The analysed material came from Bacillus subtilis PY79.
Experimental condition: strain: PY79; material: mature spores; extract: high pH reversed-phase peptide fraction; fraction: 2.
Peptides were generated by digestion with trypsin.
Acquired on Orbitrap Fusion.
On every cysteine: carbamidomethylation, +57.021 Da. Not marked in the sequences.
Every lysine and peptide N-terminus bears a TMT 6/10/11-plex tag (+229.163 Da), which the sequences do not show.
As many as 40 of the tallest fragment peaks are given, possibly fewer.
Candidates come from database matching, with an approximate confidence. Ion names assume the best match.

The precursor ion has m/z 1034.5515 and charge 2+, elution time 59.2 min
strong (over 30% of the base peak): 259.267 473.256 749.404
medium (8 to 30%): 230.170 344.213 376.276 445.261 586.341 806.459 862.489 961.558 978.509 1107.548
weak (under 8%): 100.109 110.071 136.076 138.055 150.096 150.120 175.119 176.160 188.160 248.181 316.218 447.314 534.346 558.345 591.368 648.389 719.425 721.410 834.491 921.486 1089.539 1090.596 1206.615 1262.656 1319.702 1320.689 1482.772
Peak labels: 376.276 y1 +K, 447.314 y2 +A, 534.346 y3 +S, 591.368 y4 +G, 648.389 y5 +G, 719.425 y6 +A, 806.459 y7 +S, 921.486 y8 +D, 978.509 y9 +G, 1107.548 y10 +E, 1206.615 y11 +V, 1319.702 y12 +L, 1482.772 y13 +Y, 344.213 b1 +N, 473.256 b2 +E, 586.341 b3 +L, 749.404 b4 +Y, 862.489 b5 +L, 961.558 b6 +V, 1090.596 b7 +E, 1262.656 b9 +GD, 1089.539 y10-H2O, 316.218 a1, 445.261 a2, 558.345 a3, 721.410 a4, 834.491 a5, 136.076 imm. Y, 230.170 tag ion
Peptide candidates: {"NELYLVEGDSAGGSAK": "99%"}
Mods: only the fixed ones; Chemical formula: C84[13C]8H148N20[15N]2O31; Calculated monoisotopic mass: 2067.0890 Da; Precursor error: -0.3 ppm; Share of listed intensity explained: 68%; Protein: DNA topoisomerase 4 subunit B (parE, Q59192); Location: 423-438; Taxon: Bacillus subtilis; Neutral mass: 2067.088 Da